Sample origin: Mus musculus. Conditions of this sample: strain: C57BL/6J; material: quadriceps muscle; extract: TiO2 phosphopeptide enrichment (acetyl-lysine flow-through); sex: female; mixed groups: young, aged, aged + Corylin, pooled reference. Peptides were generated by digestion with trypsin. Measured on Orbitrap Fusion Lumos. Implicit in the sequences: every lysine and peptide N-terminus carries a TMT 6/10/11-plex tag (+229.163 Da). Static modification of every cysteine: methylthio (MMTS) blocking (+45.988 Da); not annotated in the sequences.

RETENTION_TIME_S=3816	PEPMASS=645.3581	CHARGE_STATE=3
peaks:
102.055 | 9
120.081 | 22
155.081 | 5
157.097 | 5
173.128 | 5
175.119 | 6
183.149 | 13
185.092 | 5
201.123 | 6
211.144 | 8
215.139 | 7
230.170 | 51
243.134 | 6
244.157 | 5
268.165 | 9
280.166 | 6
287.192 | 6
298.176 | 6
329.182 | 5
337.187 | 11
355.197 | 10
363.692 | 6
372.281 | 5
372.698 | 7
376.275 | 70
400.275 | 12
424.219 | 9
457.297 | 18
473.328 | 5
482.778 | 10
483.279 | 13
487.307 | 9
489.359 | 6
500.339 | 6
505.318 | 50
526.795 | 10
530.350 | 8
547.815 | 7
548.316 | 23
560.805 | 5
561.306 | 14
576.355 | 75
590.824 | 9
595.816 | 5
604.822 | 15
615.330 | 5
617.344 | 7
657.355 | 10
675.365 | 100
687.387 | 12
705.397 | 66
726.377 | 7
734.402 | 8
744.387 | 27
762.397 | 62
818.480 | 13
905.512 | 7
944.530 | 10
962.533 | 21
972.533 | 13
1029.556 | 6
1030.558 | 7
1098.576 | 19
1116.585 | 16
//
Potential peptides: {"GIGW(+31.99)SPLGSLEAEK": "fairly confident"}
Chemical formula: C81[13C]8H142N18[15N]2O27 | Error: -1.9 ppm | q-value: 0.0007 | Species: Mus musculus | Stretches of unproven order: P6-L7
Assignments:
m/z 102.06: imm(E)
m/z 157.10: SP-CO internal
m/z 173.13: SL-CO internal
m/z 183.15: PL-CO internal
m/z 185.09: SP internal
m/z 201.12: SL internal
m/z 211.14: PL internal
m/z 215.14: LE-CO internal
m/z 230.17: intact tag
m/z 243.13: LE internal
m/z 244.16: y2-H2O^2
m/z 268.17: PLG internal
m/z 280.17: y3-NH3^2
m/z 287.19: b1
m/z 298.18: SPL internal
m/z 355.20: SPLG internal
m/z 372.28: a2
m/z 376.28: y1
m/z 400.28: b2
m/z 457.30: b3
m/z 487.31: y2-H2O
m/z 505.32: y2
m/z 576.36: y3
m/z 657.36: b4-H2O
m/z 675.37: b4
m/z 687.39: y4-H2O
m/z 705.40: y4
m/z 734.40: a5
m/z 744.39: b5-H2O
m/z 762.40: b5
m/z 818.48: y5
m/z 905.51: y6
m/z 944.53: y7-H2O
m/z 962.53: y7
m/z 972.53: b7
m/z 1029.56: b8
m/z 1030.56: b8 isotope
m/z 1098.58: b9-H2O
m/z 1116.59: b9